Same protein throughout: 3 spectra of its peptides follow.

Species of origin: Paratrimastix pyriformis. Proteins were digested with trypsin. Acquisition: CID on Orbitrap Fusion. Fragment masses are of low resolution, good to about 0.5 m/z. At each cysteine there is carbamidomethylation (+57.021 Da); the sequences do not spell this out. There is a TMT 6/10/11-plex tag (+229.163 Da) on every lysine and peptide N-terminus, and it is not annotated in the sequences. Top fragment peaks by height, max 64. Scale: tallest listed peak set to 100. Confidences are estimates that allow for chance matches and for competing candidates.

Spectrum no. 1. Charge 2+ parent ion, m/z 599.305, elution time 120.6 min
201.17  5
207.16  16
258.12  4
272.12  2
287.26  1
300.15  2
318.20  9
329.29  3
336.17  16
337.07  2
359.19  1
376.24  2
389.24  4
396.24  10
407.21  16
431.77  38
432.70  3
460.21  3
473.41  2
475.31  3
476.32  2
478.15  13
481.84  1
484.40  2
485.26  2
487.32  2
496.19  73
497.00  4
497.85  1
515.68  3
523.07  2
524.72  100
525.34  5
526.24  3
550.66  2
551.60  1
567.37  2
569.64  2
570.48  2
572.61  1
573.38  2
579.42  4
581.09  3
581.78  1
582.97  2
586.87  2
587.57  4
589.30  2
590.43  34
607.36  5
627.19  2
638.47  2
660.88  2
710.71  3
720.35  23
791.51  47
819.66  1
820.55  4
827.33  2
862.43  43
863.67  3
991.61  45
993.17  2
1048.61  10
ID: ETFLAAEGM [almost certain]
Ion assignments:
791.51 b5
991.61 b7
862.43 b6
590.43 parent-H2O^2+
720.35 y7-H2O or b4
207.16 y2
407.21 y4
336.17 y3
478.15 y5
1048.61 b8
318.20 y3-H2O
607.36 b3
389.24 y4-H2O
579.42 a3
589.30 b3-H2O

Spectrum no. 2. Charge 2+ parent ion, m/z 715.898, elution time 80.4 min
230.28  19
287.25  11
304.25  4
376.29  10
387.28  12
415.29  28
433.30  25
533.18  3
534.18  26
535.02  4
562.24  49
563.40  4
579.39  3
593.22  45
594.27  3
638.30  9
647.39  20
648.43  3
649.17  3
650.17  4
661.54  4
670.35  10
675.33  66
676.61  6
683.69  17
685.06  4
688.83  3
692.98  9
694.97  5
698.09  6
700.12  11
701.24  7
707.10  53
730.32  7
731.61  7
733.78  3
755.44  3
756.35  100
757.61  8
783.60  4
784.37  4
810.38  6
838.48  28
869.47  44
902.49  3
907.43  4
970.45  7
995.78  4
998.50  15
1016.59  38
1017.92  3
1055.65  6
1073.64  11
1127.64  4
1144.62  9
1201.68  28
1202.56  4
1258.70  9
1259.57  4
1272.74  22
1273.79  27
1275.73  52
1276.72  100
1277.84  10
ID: GQFIYCGK [almost certain]
Ion assignments:
756.35 y4
675.33 b4
707.10 parent-H2O^2+
562.24 b3
593.22 y3
869.47 y5
1016.59 y6
415.29 b2
838.48 b5
534.18 a3
433.30 y2
647.39 a4
998.50 b6
387.28 a2
287.25 b1
376.29 y1
1144.62 y7
970.45 a6
1055.65 b7
810.38 a5
563.40 b3 isotope
1127.64 y7-NH3
594.27 y3 isotope

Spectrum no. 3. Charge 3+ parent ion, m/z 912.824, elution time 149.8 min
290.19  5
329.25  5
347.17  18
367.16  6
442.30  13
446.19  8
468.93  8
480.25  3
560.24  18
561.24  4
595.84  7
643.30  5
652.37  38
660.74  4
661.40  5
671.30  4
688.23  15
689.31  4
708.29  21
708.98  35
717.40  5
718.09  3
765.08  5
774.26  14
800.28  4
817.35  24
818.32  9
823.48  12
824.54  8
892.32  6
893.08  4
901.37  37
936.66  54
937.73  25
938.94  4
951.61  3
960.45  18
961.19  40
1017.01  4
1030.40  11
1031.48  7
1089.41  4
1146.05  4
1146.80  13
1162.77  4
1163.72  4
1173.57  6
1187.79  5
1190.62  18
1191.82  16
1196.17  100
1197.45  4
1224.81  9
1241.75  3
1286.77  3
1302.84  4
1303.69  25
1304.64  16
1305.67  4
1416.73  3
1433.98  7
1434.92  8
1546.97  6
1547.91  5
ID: VLPIGNLPEGTIICNVEQNVGDR [almost certain]
Ion assignments:
936.66 b7
652.37 y11^2+ or b4
901.37 y16^2+
708.98 y12^2+
937.73 b7 isotope
1303.69 y11
817.35 y7
1190.62 y10
560.24 y5
960.45 b16^2+
347.17 y3
1191.82 y10 isotope
1304.64 y11 isotope
688.23 y6
774.26 b13^2+
442.30 b2
823.48 b6
1030.40 y9
818.32 y7 isotope
468.93 b7^2+
824.54 b6 isotope
446.19 y4
1434.92 b12 isotope
1031.48 y9 isotope
595.84 y10^2+
1433.98 b12
1546.97 b13
643.30 y11-H2O^2+
1547.91 b13 isotope
290.19 y2
765.08 b13-H2O^2+
329.25 b1
717.40 b12^2+
1162.77 b9
800.28 y7-NH3
689.31 y6 isotope
561.24 y5 isotope
1146.05 b19^2+
671.30 y6-NH3
951.61 b16-H2O^2+
1416.73 y12

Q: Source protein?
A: 60S ribosomal protein L8-3 (PAPYR_2809, A0ABQ8UP62).

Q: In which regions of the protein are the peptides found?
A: ETFLAAEGM (567-575), GQFIYCGK (578-585), VLPIGNLPEGTIICNVEQNVGDR (594-616).

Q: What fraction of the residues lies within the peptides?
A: 40 of 748 residues, which is 5%.